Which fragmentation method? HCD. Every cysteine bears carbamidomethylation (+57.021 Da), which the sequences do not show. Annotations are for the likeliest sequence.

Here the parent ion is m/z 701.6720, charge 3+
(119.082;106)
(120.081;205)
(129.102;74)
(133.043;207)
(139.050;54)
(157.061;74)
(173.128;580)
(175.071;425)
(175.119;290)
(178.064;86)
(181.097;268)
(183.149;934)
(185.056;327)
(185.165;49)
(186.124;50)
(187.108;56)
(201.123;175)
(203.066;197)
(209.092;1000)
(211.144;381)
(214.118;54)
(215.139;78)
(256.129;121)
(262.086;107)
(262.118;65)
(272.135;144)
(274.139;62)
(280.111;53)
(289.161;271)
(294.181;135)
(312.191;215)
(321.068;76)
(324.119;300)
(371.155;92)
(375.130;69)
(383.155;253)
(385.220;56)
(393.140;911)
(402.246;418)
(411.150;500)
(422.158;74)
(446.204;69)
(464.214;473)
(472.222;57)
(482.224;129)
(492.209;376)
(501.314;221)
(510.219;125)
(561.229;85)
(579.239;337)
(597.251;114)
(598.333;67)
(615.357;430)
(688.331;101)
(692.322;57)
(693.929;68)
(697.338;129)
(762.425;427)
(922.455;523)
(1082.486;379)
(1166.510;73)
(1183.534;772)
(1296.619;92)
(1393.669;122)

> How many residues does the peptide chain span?
18 residues in total.

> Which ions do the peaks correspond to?
- y1 +R, 175.12
- y2 +N, 289.16
- y3 +I, 402.25
- y4 +V, 501.31
- y5 +N, 615.36
- y6 +F, 762.43
- y7 +C, 922.46
- y8 +C, 1082.49
- y9 +T, 1183.53
- y10 +I, 1296.62
- y11 +P, 1393.67
- y11(2+), 697.34
- b2 +[-17.0265]-QP, 209.09
- b3 +D, 324.12
- b4 +S, 411.15
- b5 +V, 510.22
- b6 +S, 597.25
- y2-NH3, 272.14
- y3-NH3, 385.22
- y5-NH3, 598.33
- y9-NH3, 1166.51
- y11-H2O(2+), 688.33
- b4-H2O, 393.14
- b5-H2O, 492.21
- b6-H2O, 579.24
- b7-H2O, 692.32
- a2, 181.10
- a4, 383.16
- a5, 482.22
- internal SI-CO, 173.13
- internal DS-CO, 175.07
- internal IP-CO, 183.15
- internal DS-H2O, 185.06
- internal NV-CO, 186.12
- internal SV, 187.11
- internal SI, 201.12
- internal DS, 203.07
- internal IP, 211.14
- internal NV, 214.12
- internal IT, 215.14
- internal SVS-H2O, 256.13
- internal TC, 262.09
- internal FN, 262.12
- internal SVS, 274.14
- internal PIT-H2O, 294.18
- internal PIT, 312.19
- internal CC, 321.07
- internal PITC, 472.22
- F immonium, 120.08
- C(cam) immonium, 133.04

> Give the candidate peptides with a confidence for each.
{"[-17.0265]-QPDSVSIPITCCFNVINR": "high"}